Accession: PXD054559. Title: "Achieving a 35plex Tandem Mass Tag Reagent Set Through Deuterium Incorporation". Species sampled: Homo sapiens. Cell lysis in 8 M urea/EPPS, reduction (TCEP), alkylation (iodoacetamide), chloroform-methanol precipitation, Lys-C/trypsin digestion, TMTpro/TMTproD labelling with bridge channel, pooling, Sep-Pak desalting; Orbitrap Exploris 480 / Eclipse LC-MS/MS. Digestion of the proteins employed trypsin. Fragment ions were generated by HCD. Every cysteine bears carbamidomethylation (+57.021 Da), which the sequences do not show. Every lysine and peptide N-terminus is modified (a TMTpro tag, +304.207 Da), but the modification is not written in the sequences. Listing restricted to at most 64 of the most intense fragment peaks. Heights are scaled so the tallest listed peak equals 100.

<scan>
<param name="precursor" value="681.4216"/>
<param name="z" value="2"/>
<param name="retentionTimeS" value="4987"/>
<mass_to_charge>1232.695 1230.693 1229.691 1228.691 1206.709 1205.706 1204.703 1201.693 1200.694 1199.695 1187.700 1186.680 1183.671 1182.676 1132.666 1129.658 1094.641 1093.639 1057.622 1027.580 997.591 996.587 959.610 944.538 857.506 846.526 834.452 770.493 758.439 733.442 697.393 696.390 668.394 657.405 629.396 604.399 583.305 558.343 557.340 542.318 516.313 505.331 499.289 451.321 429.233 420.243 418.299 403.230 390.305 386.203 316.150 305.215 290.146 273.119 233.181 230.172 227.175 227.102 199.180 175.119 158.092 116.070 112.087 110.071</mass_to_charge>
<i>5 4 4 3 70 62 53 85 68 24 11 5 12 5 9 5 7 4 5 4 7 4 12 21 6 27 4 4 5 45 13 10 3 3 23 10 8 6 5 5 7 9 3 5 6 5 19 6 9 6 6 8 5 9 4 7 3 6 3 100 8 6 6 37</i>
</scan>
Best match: LSVEILLDR (99%)
PTMs: only the fixed ones
Formula: C55[13C]7H109N13[15N]2O18
Theoretical neutral mass: 1360.8251 Da
Error: +2.6 ppm
Matched intensity: 37%
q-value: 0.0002
Protein's organism: Homo sapiens
Fragment ions: {"Imm-R-NH3": 112.087, "y1-NH3": 158.092, "y1": 175.119, "y2-NH3": 273.119, "y2": 290.146, "intact tag": 305.215, "SVE internal": 316.150, "y3-NH3": 386.203, "a1": 390.305, "y3": 403.230, "b1": 418.299, "SVEI internal": 429.233, "y4-NH3": 499.289, "b2": 505.331, "y4": 516.313, "b3": 604.399, "y5": 629.396, "b4": 733.442, "y6": 758.439, "b5": 846.526, "y7": 857.506, "y8": 944.538, "b6": 959.610}